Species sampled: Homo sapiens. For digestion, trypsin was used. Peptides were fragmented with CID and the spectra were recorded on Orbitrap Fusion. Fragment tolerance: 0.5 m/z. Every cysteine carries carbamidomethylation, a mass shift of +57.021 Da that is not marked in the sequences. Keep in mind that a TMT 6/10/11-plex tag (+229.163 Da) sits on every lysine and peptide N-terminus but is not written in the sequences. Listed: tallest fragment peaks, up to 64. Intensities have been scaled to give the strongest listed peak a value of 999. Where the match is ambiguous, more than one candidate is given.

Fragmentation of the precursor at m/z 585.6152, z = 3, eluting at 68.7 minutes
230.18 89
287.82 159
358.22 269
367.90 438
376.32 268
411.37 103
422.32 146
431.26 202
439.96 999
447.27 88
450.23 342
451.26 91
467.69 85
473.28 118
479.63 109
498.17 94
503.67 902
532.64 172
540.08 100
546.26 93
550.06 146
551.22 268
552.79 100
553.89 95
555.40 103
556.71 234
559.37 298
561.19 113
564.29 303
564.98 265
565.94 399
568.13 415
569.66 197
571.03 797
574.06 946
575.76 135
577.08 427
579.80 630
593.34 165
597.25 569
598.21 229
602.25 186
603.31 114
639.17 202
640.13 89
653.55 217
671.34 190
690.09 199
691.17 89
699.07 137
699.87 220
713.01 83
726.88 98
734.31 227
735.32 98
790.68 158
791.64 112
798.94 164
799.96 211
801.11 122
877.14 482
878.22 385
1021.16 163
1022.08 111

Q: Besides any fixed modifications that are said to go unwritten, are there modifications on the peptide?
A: Nope.

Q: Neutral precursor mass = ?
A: Neutral mass: 1753.824 Da; formula: (m/z − 1.00728) × 3.

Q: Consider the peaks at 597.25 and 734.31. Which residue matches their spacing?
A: Between the peaks lies a gap of 137.06, matching histidine (H), for which the residue mass is 137.06.

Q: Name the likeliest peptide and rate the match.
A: QPFCDGSHFFQR
Match probability: 99%

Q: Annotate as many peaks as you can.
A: y3+ (450.23), y4+ (597.25), y5+ (734.31), y5++ (367.90), y6++ (411.37), y7++ (439.96), y9++ (577.08), b1+ (358.22), b3+ (602.25), b6++ (467.69), b9++ (653.55), b10++ (726.88), y3+ 13C (451.26), y4+ 13C (598.21), y5+ 13C (735.32)